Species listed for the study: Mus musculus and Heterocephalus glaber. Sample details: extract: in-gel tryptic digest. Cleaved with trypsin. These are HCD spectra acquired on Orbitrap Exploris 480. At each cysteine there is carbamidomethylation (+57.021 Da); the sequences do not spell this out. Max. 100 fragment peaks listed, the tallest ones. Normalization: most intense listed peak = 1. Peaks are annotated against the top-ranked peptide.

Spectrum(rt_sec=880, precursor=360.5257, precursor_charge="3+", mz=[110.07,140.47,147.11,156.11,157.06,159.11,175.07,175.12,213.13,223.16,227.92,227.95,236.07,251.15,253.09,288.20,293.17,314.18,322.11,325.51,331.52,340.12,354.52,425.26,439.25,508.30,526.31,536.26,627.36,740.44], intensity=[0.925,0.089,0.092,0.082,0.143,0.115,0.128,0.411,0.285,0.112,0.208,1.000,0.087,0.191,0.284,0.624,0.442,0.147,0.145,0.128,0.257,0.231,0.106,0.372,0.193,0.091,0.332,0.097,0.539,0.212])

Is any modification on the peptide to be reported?
Modifications to report: none.

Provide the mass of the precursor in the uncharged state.
From (m/z − 1.00728) × 3 we get 1078.555 Da.

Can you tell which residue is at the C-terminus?
That is arginine (R).

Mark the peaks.
175.12 (y1 +R); 288.20 (y2 +I); 425.26 (y3 +H); 213.13 (y3++); 526.31 (y4 +T); 627.36 (y5 +T); 314.18 (y5++); 740.44 (y6 +L); 439.25 (y7++ +H); 293.17 (y7+++); 331.52 (y8+++ +D); 340.12 (b3 +SDH); 508.30 (y4-H2O); 322.11 (b3-H2O); 175.07 (a2); 354.52 (p-H2O+++); 253.09 (int(DH)); 110.07 (immonium H)

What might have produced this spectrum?
1. SDHLTTHIR (99%)